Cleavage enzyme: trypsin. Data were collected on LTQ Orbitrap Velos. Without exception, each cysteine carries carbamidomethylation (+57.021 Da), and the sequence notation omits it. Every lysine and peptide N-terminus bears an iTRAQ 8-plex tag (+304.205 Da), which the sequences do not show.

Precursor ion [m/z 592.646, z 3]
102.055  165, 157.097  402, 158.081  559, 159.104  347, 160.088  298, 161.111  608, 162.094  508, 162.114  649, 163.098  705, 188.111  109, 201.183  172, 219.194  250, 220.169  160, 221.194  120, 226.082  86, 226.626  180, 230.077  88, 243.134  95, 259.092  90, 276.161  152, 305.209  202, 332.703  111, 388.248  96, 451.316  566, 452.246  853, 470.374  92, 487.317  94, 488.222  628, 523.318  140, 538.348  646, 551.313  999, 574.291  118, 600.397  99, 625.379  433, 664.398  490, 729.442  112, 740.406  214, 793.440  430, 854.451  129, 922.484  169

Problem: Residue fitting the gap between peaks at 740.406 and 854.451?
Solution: The residue mass of asparagine (N) is 114.043, which matches the gap of 114.045.

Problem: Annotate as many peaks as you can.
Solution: 451.316 (y_1); 538.348 (y_2); 625.379 (y_3); 740.406 (y_4); 854.451 (y_5); 452.246 (b_1); 551.313 (b_2); 664.398 (b_3); 793.440 (b_4); 922.484 (b_5); 487.317 (b_2-64); 600.397 (b_3-64); 729.442 (b_4-64); 523.318 (a_2); 230.077 (int. ND); 243.134 (int. LE); 259.092 (int. EE); 102.055 (imm(E)); 305.209 (cleaved tag)

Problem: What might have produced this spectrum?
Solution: M[+15.9949]VLEENDSSK (confidence 0.99)

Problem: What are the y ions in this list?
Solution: y1, y2, y3, y4 and y5.

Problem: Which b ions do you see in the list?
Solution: b1, b2, b3, b4 and b5.

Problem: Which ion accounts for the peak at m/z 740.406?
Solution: m/z 740.406 represents y_4, namely the last 4 residues (DSSK), charge 1+.